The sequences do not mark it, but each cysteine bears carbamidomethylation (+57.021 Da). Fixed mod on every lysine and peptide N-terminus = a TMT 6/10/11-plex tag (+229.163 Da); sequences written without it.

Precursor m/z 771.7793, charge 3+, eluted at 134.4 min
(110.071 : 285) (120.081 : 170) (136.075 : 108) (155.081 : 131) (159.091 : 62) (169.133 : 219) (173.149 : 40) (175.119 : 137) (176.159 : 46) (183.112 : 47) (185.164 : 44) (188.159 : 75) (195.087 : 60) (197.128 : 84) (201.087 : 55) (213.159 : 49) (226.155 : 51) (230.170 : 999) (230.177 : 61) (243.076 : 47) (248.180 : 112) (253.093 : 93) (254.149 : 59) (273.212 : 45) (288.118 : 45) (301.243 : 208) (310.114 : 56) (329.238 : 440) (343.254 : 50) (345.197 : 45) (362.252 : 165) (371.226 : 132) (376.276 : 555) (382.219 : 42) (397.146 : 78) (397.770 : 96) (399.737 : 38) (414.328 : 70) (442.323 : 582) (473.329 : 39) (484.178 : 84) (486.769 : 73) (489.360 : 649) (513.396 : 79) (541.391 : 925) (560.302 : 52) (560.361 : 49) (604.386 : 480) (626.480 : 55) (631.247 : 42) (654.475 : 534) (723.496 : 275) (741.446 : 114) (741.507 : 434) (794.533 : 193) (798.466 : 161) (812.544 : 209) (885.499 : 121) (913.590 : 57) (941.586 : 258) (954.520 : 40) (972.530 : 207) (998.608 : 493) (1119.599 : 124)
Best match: VIVISAEGPVFSSGHDLK
ID confidence: confident, 99%
Mods: only the fixed ones | Elemental formula: C100[13C]8H175N23[15N]2O30 | Precursor mass error: +0.6 ppm | Matched intensity: 87% | Observed mass: 2312.316 Da
Peak identities:
whole tag: 230.17
b3: 541.39
y2: 489.36
b2: 442.32
y1: 376.28
b4: 654.48
b8: 998.61
y3: 604.39
b1: 329.24
b5: 741.51
immonium H: 110.07
b5-H2O: 723.50
b7: 941.59
int PV-CO: 169.13
b6: 812.54
a1: 301.24
y7: 972.53
b6-H2O: 794.53
immonium F: 120.08
y5: 798.47
y4^2: 371.23
int GP: 155.08
y8: 1119.60
y6: 885.50
y4: 741.45
int HD: 253.09
int PV: 197.13
a3: 513.40
int SGHD: 397.15
y7^2: 486.77
a2: 414.33
int GH: 195.09
int GPV: 254.15
a7: 913.59
int GHD: 310.11
a4: 626.48
int AE: 201.09
y8^2: 560.30
int IV: 213.16
int SAE: 288.12
int IV-CO: 185.16
y7-H2O: 954.52
y5^2: 399.74

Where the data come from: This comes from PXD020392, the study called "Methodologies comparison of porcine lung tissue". Species sampled: Sus scrofa domesticus. Conditions of this sample: material: lung tissue; tmt mix: control and hydrogen sulfide inhalation lung samples; fraction: fraction 4. Peptides were produced with trypsin as the protease. Mass spectrometer Orbitrap Fusion Lumos, fragmentation HCD.